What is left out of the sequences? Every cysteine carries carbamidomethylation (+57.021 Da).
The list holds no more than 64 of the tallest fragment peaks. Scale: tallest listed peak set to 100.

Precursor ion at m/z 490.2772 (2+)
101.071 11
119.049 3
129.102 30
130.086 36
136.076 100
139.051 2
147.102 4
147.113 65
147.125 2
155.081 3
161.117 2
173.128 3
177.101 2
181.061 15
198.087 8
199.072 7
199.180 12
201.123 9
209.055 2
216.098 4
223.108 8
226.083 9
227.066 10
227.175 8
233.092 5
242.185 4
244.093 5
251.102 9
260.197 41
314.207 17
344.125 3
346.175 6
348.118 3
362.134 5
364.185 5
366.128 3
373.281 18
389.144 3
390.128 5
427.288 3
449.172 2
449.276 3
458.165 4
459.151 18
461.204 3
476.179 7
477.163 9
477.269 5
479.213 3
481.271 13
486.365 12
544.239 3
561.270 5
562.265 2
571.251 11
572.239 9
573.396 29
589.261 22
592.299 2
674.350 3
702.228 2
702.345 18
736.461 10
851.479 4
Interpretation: QDYSLLIK
Certainty: 99%
Next best: nothing close
Cleavages seen: 7 of 7; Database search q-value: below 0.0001; Measured neutral mass: 978.540 Da; Order taken from the database: none
Assigned peaks: 101.071 -> a1+, 129.102 -> y1-H2O+, 130.086 -> y1-NH3+, 136.076 -> imm(Y), 147.113 -> y1+, 173.128 -> int SL-CO, 199.180 -> int LL-CO, 201.123 -> int SL, 216.098 -> a2+, 223.108 -> int YS-CO, 226.083 -> b2-H2O+, 227.066 -> b2-NH3+, 227.175 -> int LL, 233.092 -> int YS-H2O, 242.185 -> y2-H2O+, 244.093 -> b2+, 251.102 -> int YS, 260.197 -> y2+, 314.207 -> int SLL, 346.175 -> int YSL-H2O, 348.118 -> int DYS-H2O, 364.185 -> int YSL, 366.128 -> int DYS, 373.281 -> y3+, 389.144 -> b3-H2O+, 390.128 -> b3-NH3+, 427.288 -> int SLLI, 476.179 -> b4-H2O+, 477.163 -> b4-NH3+, 477.269 -> int YSLL, 479.213 -> int DYSL, 481.271 -> prec-H2O++, 486.365 -> y4+, 573.396 -> y5+, 589.261 -> b5-H2O+, 702.345 -> b6-H2O+, 736.461 -> y6+, 851.479 -> y7+

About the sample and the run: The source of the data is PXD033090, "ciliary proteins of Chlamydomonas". Sample species: Chlamydomonas reinhardtii. Experimental condition: strain: 21gr (CC-1690, mt+); genotype: wild type; material: cilia. Proteins were proteolysed with trypsin. Note that the data were acquired on Q Exactive HF with HCD fragmentation.